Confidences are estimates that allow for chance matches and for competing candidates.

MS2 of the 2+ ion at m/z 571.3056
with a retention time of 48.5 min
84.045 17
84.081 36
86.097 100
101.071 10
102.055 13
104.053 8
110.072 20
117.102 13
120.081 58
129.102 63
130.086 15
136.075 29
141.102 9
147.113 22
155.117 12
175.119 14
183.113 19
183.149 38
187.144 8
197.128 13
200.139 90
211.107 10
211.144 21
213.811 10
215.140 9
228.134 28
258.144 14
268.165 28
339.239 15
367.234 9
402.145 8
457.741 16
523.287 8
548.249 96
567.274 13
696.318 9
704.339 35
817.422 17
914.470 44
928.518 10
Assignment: NLPLGVPSGC(cam)K
Match confidence: almost certain
Other candidates: n/a
Modified residues: carbamidomethylation on C10
Chemical formula: C49H84N14O15S
Error: +0.5 ppm
Cleavages seen: 5 of 10
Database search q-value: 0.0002
Source protein: Uncharacterized protein (DPMN_124367, A0A9D4GVG5)
Position in protein: 447-457
Observed mass: 1140.597 Da
Residues whose order the peaks leave open: N1-L2, G5-V6, P7-C10
Identified fragments: 84.081 (Imm-K-NH3) | 86.097 (Imm-L/I) | 129.102 (y1-H2O) | 130.086 (y1-NH3) | 147.113 (y1) | 183.149 (internal-LP-CO) | 197.128 (internal-VP) | 200.139 (a2) | 211.107 (b2-NH3) | 211.144 (internal-LP) | 228.134 (b2) | 268.165 (internal-PLG) | 367.234 (internal-PLGV) | 402.145 (internal-PSGC(cam)) | 457.741 (y9^2) | 548.249 (y5) | 704.339 (y7) | 817.422 (y8) | 914.470 (y9)

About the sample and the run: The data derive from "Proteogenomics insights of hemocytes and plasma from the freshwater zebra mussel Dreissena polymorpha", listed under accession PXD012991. Organism(s): Dreissena polymorpha. Enzyme: trypsin. The data come from Q Exactive.